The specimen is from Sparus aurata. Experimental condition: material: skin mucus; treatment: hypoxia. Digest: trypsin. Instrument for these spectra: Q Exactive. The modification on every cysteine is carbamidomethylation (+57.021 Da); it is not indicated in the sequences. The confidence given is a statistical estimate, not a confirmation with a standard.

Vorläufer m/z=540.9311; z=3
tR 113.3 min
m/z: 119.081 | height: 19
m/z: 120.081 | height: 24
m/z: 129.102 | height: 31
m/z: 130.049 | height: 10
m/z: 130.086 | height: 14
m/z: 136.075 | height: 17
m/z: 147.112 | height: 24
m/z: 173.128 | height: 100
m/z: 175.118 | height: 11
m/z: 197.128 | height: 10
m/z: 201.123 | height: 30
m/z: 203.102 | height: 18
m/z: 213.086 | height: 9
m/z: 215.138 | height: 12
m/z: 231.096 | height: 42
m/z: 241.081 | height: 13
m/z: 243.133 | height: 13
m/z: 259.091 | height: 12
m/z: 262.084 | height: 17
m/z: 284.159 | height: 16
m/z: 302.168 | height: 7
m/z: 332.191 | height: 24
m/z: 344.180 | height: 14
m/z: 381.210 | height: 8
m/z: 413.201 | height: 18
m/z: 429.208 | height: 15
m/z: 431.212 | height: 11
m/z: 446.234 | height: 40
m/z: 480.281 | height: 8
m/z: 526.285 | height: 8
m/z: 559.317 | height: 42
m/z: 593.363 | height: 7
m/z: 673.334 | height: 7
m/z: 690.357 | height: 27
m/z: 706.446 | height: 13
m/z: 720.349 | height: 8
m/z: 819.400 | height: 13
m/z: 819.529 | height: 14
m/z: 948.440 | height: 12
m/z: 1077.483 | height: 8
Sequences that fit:
1) SITELEEEMLNGQK (99%)
Elemental formula: C67H113N17O27S; Calculated mass: 1619.7713 Da; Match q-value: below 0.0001; Taxon: Sparus aurata; Measured neutral mass: 1619.771 Da
Interpreted peaks: 147.112 -> y1, 332.191 -> y3, 446.234 -> y4, 559.317 -> y5, 690.357 -> y6, 819.400 -> y7, 948.440 -> y8, 1077.483 -> y9, 201.123 -> b2, 302.168 -> b3, 431.212 -> b4, 673.334 -> b6, 129.102 -> y1-H2O, 130.086 -> y1-NH3, 429.208 -> y4-NH3, 284.159 -> b3-H2O, 413.201 -> b4-H2O, 526.285 -> b5-H2O, 173.128 -> a2, 197.128 -> int. IT-H2O, 203.102 -> int. TE-CO, 213.086 -> int. TE-H2O, 215.138 -> int. IT, 231.096 -> int. TE, 241.081 -> int. EE-H2O, 243.133 -> int. EL, 259.091 -> int. EE, 344.180 -> int. ITE